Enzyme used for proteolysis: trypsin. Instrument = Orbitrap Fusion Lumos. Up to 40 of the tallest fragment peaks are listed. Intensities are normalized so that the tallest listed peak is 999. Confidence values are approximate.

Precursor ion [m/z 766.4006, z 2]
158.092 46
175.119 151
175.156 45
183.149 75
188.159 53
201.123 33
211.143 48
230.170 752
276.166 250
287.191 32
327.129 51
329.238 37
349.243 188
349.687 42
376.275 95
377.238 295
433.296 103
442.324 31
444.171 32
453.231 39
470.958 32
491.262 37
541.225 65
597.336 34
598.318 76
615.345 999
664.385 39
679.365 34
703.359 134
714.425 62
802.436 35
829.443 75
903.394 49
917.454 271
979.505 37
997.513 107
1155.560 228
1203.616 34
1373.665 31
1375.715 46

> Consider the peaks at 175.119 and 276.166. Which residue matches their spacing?
The step is 101.047; threonine (T) has residue mass 101.048 and matches it.

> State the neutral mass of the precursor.
The neutral mass is 1530.787 Da, from (m/z − 1.00728) × 2.

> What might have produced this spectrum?
[+229.1629]-FPNDVDPIETR
Confidence: 0.99
Could also be: -

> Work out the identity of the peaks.
158.092: y1-NH3+ | 175.119: y1+ | 183.149: int. PI-CO | 211.143: int. PI | 230.170: tag ion | 276.166: y2+ | 327.129: int. PND | 349.243: a1+ | 377.238: b1+ | 444.171: int. NDVD | 541.225: int. PNDVD | 597.336: y5-H2O+ | 598.318: y5-NH3+ | 615.345: y5+ | 703.359: b4+ | 829.443: y7+ | 917.454: b6+ | 1155.560: y10+

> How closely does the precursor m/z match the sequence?
Calc. m/z 766.4013, error -1.0 ppm.

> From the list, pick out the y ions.
y1, y2, y5, y7 and y10.

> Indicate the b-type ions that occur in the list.
b1, b4 and b6.

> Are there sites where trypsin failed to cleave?
There are none.